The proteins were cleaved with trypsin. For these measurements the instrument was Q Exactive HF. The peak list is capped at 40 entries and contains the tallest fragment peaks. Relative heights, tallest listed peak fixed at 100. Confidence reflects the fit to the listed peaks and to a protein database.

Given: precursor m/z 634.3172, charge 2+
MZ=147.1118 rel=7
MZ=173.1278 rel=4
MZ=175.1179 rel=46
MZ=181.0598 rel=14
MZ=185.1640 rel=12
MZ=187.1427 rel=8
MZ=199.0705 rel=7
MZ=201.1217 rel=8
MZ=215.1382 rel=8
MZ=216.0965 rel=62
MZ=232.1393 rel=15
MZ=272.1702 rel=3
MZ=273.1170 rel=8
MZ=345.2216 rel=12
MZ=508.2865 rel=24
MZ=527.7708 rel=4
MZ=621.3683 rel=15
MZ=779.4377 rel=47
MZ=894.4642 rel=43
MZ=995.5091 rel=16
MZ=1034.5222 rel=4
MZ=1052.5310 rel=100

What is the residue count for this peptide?
Residues: 12.

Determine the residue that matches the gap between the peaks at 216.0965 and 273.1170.
The gap equals 57.0205 and corresponds to glycine (G), which has a residue mass of 57.0215.

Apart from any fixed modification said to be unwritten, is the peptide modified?
Nope.

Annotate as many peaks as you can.
175.1179: y1 +R | 232.1393: y2 +G | 345.2216: y3 +L | 508.2865: y4 +Y | 621.3683: y5 +L | 779.4377: y7 +GT | 894.4642: y8 +D | 995.5091: y9 +T | 1052.5310: y10 +G | 216.0965: b2 +SQ | 273.1170: b3 +G | 1034.5222: y10-H2O | 199.0705: b2-NH3 | 187.1427: TL-CO internal | 215.1382: TL internal

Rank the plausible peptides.
SQGTDGTLYLGR
ID confidence: almost certain

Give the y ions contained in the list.
y1, y2, y3, y4, y5, y7, y8, y9 and y10.